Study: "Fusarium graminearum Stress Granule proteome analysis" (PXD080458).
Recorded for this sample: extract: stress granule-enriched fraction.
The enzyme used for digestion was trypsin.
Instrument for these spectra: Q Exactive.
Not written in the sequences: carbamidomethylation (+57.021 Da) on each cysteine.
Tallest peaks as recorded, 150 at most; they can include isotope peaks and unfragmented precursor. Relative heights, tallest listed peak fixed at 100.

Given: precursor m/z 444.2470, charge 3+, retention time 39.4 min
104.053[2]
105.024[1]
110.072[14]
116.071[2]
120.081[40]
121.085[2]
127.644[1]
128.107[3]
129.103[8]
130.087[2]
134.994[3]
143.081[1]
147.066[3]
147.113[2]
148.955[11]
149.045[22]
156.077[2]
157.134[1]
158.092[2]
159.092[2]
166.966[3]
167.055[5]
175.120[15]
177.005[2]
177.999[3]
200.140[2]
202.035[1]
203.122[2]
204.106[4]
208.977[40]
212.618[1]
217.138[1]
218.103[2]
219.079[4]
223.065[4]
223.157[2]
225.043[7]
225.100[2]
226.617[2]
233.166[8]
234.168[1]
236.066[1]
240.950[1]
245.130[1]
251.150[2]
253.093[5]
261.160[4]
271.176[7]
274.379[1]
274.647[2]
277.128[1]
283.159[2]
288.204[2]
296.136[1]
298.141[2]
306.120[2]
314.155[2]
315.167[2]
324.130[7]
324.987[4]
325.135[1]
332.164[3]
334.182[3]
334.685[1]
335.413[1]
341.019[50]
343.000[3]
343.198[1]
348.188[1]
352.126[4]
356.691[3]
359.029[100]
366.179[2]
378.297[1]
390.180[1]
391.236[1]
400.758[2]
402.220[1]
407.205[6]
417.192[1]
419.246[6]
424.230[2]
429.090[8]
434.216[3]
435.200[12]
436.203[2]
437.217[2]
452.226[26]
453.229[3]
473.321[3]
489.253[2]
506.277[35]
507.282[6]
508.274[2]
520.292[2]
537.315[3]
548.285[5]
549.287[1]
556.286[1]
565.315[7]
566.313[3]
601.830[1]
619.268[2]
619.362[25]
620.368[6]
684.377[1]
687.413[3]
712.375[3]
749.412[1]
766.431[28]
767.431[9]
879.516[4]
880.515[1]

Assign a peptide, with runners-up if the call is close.
KADHIFISMIR [very strong, 99%]

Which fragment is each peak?
175.12 y1, 288.20 y2, 419.25 y3, 506.28 y4, 619.36 y5, 766.43 y6, 879.52 y7, 200.14 b2, 315.17 b3, 452.23 b4, 226.62 b4^2, 565.32 b5, 283.16 b5^2, 712.38 b6, 356.69 b6^2, 158.09 y1-NH3, 271.18 y2-NH3, 402.22 y3-NH3, 489.25 y4-NH3, 245.13 y4-NH3^2, 749.41 y6-NH3, 298.14 b3-NH3, 434.22 b4-H2O, 435.20 b4-NH3, 218.10 b4-NH3^2, 548.29 b5-NH3, 274.65 b5-NH3^2, 424.23 a4, 537.32 a5, 314.16 int. ISM-H2O, 324.13 int. ADH, 332.16 int. ISM, 366.18 int. DHI, 437.22 int. ADHI, 104.05 immonium M, 110.07 immonium H, 120.08 immonium F, 121.09 immonium F+i, 325.14 int. ADH+i, 436.20 b4-NH3+i, 453.23 b4+i, 507.28 y4+i, 549.29 b5-NH3+i, 566.31 b5+i, 620.37 y5+i, 767.43 y6+i, 880.52 y7+i

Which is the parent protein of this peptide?
GMP synthase [glutamine-hydrolyzing] (GUA1, Q4HXF0, Gibberella zeae), residues 446 to 456; it is shared, with other genes numbering 1.

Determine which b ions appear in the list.
b2, b3, b4, b5 and b6.

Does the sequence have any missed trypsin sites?
missed=1; after K1.

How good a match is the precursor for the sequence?
Theoretical m/z = 444.2482, thus error = -2.7 ppm.